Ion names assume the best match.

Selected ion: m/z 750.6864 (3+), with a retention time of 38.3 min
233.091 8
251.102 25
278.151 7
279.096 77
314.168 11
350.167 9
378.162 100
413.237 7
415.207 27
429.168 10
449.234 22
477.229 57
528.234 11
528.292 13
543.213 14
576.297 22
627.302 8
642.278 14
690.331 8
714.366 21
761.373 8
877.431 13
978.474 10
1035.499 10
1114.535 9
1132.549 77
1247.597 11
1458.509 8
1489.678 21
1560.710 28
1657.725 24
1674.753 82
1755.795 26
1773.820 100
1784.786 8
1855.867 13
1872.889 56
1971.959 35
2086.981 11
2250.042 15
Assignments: {"278.15": "y2+ +MK", "415.21": "y3+ +H", "528.29": "y4+ +I", "714.37": "y5+ +W", "877.43": "y6+ +Y", "978.47": "y7+ +T", "1035.50": "y8+ +G", "1132.55": "y9+ +P", "1489.68": "y12+ +NQN[+0.9840]", "1560.71": "y13+ +A", "1674.75": "y14+ +N", "1773.82": "y15+ +V", "1872.89": "y16+ +V", "1971.96": "y17+ +V", "2086.98": "y18+ +D", "279.10": "b2+ +YD", "378.16": "b3+ +V", "477.23": "b4+ +V", "576.30": "b5+ +V", "690.33": "b6+ +N", "761.37": "b7+ +A", "1114.54": "y9-H2O+", "1657.73": "y14-NH3+", "1755.80": "y15-H2O+", "1855.87": "y16-NH3+", "251.10": "a2+", "350.17": "a3+", "449.23": "a4+", "2250.04": "parent+", "314.17": "int. DVV", "413.24": "int. DVVV", "429.17": "int. ANQN[+0.9840]"}
Ranking:
- YDVVVNANQN[+0.9840]PGTYWIHMK | possible
- YDVVVNAN[+0.9840]QNPGTYWIHMK | unlikely
- YDVVVNANQ[+0.9840]NPGTYWIHMK | unlikely
These differ only in where the modification sits.
Protein: Laccase BP76 (A0A0S3AND7)
Observed mass: 2249.037 Da

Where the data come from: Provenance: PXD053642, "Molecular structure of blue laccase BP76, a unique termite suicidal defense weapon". The sample is from Neocapritermes taracua. Sample details: material: purified blue laccase BP76 protein; extract: LysC and trypsin digest. Proteins were subjected to digestion with trypsin. Instrument: timsTOF SCP.